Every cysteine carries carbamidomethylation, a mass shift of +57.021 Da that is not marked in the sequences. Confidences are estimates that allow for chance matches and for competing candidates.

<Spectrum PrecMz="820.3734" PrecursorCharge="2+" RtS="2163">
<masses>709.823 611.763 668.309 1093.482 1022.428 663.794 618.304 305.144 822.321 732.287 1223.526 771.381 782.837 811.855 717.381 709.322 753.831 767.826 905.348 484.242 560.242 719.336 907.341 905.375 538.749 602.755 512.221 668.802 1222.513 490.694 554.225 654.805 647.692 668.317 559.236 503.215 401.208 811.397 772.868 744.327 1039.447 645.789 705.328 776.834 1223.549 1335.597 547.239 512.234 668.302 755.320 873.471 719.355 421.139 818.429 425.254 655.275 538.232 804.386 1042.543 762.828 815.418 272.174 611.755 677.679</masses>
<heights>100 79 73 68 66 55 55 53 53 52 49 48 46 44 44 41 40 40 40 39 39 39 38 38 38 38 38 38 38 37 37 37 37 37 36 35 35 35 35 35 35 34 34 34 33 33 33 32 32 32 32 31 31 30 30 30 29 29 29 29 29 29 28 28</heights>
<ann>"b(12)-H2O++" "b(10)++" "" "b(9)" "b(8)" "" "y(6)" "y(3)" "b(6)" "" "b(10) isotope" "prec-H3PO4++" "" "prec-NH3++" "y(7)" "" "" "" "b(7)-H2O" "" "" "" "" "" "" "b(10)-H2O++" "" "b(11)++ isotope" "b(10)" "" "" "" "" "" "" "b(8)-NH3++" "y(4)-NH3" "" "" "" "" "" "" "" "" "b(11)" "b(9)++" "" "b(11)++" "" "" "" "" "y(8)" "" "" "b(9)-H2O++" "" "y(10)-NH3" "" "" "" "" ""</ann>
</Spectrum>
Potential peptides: {"AY[+79.9663]HEQLTVAEITNA": 0.75}
Neutral mass: 1638.732 Da

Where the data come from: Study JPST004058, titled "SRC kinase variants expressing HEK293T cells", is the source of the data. The material is from Homo sapiens. Sample conditions: strain: HEK293T; material: cell lysate; extract: TiO2 phosphopeptide enrichment. Enzymatic digestion was performed using trypsin.